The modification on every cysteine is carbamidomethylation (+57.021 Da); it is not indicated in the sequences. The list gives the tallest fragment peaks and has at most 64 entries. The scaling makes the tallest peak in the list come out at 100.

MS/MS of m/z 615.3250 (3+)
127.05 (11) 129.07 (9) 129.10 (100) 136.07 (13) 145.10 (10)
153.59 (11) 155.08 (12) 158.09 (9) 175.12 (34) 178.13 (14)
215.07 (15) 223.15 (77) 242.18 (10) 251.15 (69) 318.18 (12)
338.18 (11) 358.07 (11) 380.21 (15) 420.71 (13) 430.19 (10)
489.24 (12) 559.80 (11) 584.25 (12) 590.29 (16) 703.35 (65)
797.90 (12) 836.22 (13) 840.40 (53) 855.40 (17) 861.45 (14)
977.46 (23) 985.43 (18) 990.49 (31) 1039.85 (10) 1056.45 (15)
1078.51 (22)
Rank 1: HLFGLVVTHHGTAANNR - 90%
Calculated mass: 1842.9601 Da
Backbone bonds with an ion: 6 of 16
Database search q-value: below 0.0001
Organism: Nitrospira moscoviensis
Annotation: 175.12 = y1, 703.35 = y7, 840.40 = y8, 420.71 = y8²⁺, 977.46 = y9, 489.24 = y9²⁺, 1078.51 = y10, 251.15 = b2, 158.09 = y1-NH3, 380.21 = b3-H2O, 223.15 = a2, 318.18 = internal LFG

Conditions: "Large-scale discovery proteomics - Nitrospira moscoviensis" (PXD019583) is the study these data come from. Biological source: Nitrospira moscoviensis. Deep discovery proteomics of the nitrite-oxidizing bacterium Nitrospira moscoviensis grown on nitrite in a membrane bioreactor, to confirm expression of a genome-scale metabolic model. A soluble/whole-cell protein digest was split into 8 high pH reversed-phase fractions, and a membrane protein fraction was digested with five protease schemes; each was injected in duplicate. Experimental condition: run type: fraction series; strain: M-1; genome: NZ_CP011801.1; material: cells; medium: NOB mineral salts medium with nitrite; setting: membrane bioreactor, steady state; extract: soluble protein fraction, high pH reversed-phase fractionated; fraction: high pH fraction 8. Proteolysis was carried out with trypsin. The peptides were measured on Q Exactive.